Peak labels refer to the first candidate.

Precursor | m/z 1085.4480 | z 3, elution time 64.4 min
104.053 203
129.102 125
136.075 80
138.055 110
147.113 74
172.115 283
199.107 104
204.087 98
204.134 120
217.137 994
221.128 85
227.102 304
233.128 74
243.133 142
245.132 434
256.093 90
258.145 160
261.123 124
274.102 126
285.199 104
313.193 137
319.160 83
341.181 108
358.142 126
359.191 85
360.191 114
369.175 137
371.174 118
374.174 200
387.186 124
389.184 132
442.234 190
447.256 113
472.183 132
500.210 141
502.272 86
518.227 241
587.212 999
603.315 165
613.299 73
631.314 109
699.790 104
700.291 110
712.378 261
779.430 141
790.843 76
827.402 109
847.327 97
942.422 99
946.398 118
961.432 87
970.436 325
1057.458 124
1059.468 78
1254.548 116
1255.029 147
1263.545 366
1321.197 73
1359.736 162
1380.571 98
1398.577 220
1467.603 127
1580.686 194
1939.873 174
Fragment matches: 147.113 -> y1 +K, 204.134 -> y2 +G, 319.160 -> y3 +D, 447.256 -> y4 +K, 712.378 -> y6 +HQ, 827.402 -> y7 +D, 942.422 -> y8 +D, 1057.458 -> y9 +D, 1398.577 -> y12 +PED, 699.790 -> y12²⁺, 245.132 -> b2 +ML, 374.174 -> b3 +E, 518.227 -> b5 +SG, 631.314 -> b6 +L, 129.102 -> y1-H2O, 1380.571 -> y12-H2O, 1467.603 -> y13-H3PO4, 1580.686 -> y14-H3PO4, 790.843 -> y14-H3PO4²⁺, 1939.873 -> y17-H3PO4, 1263.545 -> y22-H3PO4²⁺, 613.299 -> b6-H2O, 970.436 -> b9-H2O, 217.137 -> a2, 603.315 -> a6, 199.107 -> internal-PE-CO, 227.102 -> internal-PE, 233.128 -> internal-PY-CO, 243.133 -> internal-LE, 256.093 -> internal-ESG-H2O, 258.145 -> internal-SGL, 261.123 -> internal-PY, 274.102 -> internal-ESG, 358.142 -> internal-PEM, 360.191 -> internal-PYV, 387.186 -> internal-LESG, 472.183 -> internal-PEMN, 587.212 -> internal-PEMND, 104.053 -> imm. M, 136.075 -> imm. Y, 700.291 -> y12²⁺ isotope
Call: MLESGLPEMNDPYVLS[Phospho]PEDDDDHQKDGK
Confidence: 0.90
Modified residues: phosphorylation on S16
Elemental formula: C133H205N34O55PS2
Precursor mass error: -7.6 ppm
Matched intensity: 74%
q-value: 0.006
Neutral mass: 3253.322 Da
Stretches of unproven order: M1-L2, S4-G5, P7-S16, P17-D19, H23-Q24

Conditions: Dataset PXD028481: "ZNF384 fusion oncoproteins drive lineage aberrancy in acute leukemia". Sample source (organism): Homo sapiens. Digestion enzyme: trypsin. Measured on Q Exactive (HCD).